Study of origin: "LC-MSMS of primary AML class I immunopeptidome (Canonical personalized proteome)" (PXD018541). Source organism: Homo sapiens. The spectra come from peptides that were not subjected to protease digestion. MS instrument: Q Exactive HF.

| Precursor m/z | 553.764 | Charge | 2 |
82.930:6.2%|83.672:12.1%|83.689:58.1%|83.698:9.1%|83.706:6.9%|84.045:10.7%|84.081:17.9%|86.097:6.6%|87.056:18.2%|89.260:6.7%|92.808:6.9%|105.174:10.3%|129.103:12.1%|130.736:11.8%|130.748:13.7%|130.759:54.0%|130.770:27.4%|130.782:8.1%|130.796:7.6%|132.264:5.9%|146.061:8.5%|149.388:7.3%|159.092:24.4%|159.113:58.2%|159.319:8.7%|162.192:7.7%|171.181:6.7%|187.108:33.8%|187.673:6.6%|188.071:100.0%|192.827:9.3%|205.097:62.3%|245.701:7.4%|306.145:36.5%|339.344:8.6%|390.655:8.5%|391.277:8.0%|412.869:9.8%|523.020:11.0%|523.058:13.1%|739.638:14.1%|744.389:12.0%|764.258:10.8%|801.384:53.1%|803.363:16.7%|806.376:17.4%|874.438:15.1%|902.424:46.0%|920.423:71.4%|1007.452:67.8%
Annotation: 205.097 [y1] | 306.145 [y2] | 806.376 [y6] | 920.423 [y7] | 1007.452 [y8] | 187.108 [b2] | 801.384 [b7] | 902.424 [b8] | 159.113 [a2] | 874.438 [a8] | 84.045 [Imm-Q-NH3] | 87.056 [Imm-N] | 159.092 [Imm-W]
Possible sequences: {"VSNDRTQTW": "99%"}
Modifications: none
Monoisotopic mass: 1105.5152 Da
Matched intensity: 48%
Bonds covered: 5 of 8
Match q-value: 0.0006
Protein: Zinc finger protein 510 (ZNF510, Q9Y2H8)
Species: Homo sapiens
Precursor neutral mass: 1105.513 Da
Order not fixed by the main ion series: D4-Q7